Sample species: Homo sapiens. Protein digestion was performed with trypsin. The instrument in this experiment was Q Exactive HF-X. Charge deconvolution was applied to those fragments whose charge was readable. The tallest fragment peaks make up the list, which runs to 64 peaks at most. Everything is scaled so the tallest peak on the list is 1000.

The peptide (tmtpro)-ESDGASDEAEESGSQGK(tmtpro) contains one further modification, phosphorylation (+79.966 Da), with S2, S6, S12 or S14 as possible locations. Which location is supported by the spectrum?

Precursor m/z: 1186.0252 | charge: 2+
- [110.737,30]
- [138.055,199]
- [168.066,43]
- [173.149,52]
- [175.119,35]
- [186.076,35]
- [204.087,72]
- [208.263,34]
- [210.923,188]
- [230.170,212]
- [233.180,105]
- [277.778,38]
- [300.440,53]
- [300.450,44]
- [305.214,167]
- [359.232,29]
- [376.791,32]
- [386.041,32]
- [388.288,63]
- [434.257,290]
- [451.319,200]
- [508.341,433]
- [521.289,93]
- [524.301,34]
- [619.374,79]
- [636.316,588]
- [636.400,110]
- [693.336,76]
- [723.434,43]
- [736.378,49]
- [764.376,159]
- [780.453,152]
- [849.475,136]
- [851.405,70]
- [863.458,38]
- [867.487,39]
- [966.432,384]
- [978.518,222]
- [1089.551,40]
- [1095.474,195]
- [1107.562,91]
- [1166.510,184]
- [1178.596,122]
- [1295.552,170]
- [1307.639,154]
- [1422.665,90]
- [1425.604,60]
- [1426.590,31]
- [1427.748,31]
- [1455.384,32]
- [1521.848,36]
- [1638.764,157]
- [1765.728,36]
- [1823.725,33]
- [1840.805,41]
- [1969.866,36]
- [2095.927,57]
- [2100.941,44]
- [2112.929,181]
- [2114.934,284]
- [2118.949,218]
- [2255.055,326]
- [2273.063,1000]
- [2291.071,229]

Position of the modification: S12. Written out: (tmtpro)-ESDGASDEAEES(ph)GSQGK(tmtpro). y4 at 723.434 and y5 at 780.453 can be explained by S12 but not by S14. What is seen for b7 at 966.432, b8 at 1095.474 and b9 at 1166.510 fits S12 and does not fit S6. S12, not S2, is consistent with b3 at 636.316, b7 at 966.432 and b8 at 1095.474.

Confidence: 99%
Peaks accounted for: 636.316 (b3) | 508.341 (y2) | 966.432 (b7) | 434.257 (b1) | 978.518 (y7-H3PO4) | 451.319 (y1) | 1095.474 (b8) | 1166.510 (b9) | 1295.552 (b10) | 305.214 (whole tag) | 764.376 (b5) | 1307.639 (y10-H3PO4) | 780.453 (y5) | 849.475 (y6-H3PO4) | 1178.596 (y9-H3PO4) | 636.400 (y3) | 521.289 (b2) | 1107.562 (y8-H3PO4) | 1422.665 (y11-H3PO4) | 619.374 (y3-NH3) | 693.336 (b4) | 851.405 (b6) | 736.378 (a5) | 723.434 (y4) | 1765.728 (b15-H3PO4)